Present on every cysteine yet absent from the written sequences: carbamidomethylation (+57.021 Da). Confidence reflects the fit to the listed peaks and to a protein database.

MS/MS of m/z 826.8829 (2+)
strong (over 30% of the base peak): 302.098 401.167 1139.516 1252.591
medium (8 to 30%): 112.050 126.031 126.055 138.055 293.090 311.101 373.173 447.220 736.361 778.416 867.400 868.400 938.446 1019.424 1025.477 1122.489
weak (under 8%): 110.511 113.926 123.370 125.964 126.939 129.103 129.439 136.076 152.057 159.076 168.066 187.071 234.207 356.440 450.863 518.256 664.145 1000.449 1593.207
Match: DADVINSAMFAAENGK
Match confidence: high, 99%
Molecular formula: C69H109N19O26S
Calculated mass: 1651.7512 Da
Share of listed intensity explained: 73%
From protein: Uncharacterized protein (A0A913X7A5)
Protein's organism: Exaiptasia diaphana
Precursor neutral mass: 1651.751 Da
Peak identities: 447.22 y4 | 518.26 y5 | 736.36 y7 | 867.40 y8 | 938.45 y9 | 1025.48 y10 | 1139.52 y11 | 1252.59 y12 | 187.07 b2 | 302.10 b3 | 401.17 b4 | 129.10 y1-18 | 1122.49 y11-17 | 159.08 a2 | 373.17 a4 | 868.40 y8 13C

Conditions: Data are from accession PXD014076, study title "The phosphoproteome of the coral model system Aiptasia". The sample was obtained from Exaiptasia diaphana. Recorded for this sample: material: whole anemones; extract: TiO2 phosphopeptide enrichment after high pH fractionation. Peptides were produced with trypsin as the protease. Fragment m/z values are singly charged equivalents where a charge could be assigned, and as recorded otherwise.